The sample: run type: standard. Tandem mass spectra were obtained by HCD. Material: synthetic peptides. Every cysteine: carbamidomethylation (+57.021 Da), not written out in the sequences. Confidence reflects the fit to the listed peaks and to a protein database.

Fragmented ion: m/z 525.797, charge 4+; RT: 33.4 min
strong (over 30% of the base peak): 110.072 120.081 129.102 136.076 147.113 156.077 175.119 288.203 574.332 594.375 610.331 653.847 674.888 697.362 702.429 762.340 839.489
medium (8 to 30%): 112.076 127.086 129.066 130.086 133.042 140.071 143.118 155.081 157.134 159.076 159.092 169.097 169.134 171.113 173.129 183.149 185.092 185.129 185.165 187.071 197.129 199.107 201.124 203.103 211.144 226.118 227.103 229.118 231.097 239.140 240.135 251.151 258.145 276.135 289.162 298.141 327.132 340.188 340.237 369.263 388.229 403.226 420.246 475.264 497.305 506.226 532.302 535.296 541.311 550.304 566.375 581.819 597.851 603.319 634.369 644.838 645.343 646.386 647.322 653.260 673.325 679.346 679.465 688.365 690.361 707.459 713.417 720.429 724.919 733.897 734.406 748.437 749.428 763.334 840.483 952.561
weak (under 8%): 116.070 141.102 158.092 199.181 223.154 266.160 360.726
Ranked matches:
#1 LVRPAGLSSGSGRVEVFVGGR | 0.99
Mods: none | Theoretical neutral mass: 2099.1600 Da | Intensity explained: 29% | Observed mass: 2099.159 Da
Labelled peaks: imm F (120.081), y1-NH3 (158.092), y1 (175.119), a2 (185.165), PAG internal (226.118), GLS-H2O internal (240.135), GLS internal (258.145), y3 (289.162), b3 (369.263), y4 (388.229), y5 (535.296), a6 (566.375), y11 2+ (581.819), b6 (594.375), y12 2+ (610.331), y6 (634.369), y13-H2O 2+ (644.838), y13-NH3 2+ (645.343), y13 2+ (653.847), a7 (679.465), y14-H2O 2+ (688.365), y14 2+ (697.362), b7 (707.459), b15 2+ (733.897)